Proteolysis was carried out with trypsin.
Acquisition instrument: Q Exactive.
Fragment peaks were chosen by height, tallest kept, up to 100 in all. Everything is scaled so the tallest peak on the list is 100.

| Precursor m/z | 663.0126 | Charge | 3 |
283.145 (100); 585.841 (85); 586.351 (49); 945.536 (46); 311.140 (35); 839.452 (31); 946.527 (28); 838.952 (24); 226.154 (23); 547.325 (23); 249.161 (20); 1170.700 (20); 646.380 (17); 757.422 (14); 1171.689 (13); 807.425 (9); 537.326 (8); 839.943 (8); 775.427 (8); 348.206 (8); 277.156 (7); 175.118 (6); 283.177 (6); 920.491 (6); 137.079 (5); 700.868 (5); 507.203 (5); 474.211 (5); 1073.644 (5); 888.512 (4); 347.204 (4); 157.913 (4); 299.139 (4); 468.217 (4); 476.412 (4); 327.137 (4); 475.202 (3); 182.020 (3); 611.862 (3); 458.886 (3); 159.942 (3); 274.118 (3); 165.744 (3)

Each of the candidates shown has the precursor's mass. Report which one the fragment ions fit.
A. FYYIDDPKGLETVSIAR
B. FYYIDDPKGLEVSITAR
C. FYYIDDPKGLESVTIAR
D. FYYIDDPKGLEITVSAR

FYYIDDPKGLEVSITAR, labeled B. b and y ions that find a matching peak: 15 for A, 17 for B, 15 for C and 15 for D.

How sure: 0.99
Marked peaks: 175.118 -> y1, 347.204 -> y3, 547.325 -> y5, 646.380 -> y6, 775.427 -> y7, 888.512 -> y8, 945.536 -> y9, 1073.644 -> y10, 537.326 -> y10^2+, 1170.700 -> y11, 585.841 -> y11^2+, 700.868 -> y13^2+, 757.422 -> y14^2+, 838.952 -> y15^2+, 920.491 -> y16^2+, 311.140 -> b2, 474.211 -> b3, 283.145 -> a2, 226.154 -> PK internal, 249.161 -> YI-28 internal, 277.156 -> YI internal, 283.177 -> PKG internal, 299.139 -> YY-28 internal, 327.137 -> YY internal, 839.452 -> y15^2+ isotope